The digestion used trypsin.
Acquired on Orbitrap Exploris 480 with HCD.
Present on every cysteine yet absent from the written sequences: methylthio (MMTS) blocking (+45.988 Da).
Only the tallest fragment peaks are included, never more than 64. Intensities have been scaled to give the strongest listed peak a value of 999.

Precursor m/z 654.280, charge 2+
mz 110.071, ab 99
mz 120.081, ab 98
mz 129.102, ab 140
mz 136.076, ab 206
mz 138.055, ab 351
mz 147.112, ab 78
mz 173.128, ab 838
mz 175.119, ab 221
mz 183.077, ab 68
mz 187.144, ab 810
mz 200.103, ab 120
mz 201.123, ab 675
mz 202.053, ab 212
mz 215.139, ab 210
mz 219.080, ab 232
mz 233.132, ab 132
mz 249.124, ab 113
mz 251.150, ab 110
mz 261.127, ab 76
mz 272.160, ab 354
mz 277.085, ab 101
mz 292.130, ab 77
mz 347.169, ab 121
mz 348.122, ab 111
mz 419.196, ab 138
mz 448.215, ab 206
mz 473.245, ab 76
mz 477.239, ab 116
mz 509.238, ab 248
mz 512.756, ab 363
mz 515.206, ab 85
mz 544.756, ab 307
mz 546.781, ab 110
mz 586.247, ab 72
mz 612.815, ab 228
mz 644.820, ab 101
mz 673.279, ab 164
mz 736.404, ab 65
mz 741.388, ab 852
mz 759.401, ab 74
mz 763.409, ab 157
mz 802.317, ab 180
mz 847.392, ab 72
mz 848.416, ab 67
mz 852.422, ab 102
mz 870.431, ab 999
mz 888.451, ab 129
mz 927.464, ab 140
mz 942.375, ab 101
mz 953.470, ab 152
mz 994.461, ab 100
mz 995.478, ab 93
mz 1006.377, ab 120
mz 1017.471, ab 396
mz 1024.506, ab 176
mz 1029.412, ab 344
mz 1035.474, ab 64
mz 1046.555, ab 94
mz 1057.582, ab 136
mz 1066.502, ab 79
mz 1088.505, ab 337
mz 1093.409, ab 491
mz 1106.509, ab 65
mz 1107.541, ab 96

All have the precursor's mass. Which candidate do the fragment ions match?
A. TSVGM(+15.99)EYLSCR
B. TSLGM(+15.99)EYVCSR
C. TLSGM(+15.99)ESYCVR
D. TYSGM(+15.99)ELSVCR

Choose C, TLSGM(+15.99)ESYCVR.

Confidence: secure, 99%
Ion assignments:
136.08: immonium Y
175.12: y1
187.14: a2
215.14: b2
586.25: y4
673.28: y5
802.32: y6
942.38: y8-CH4SO
1006.38: y8
1029.41: y9-CH4SO
1093.41: y9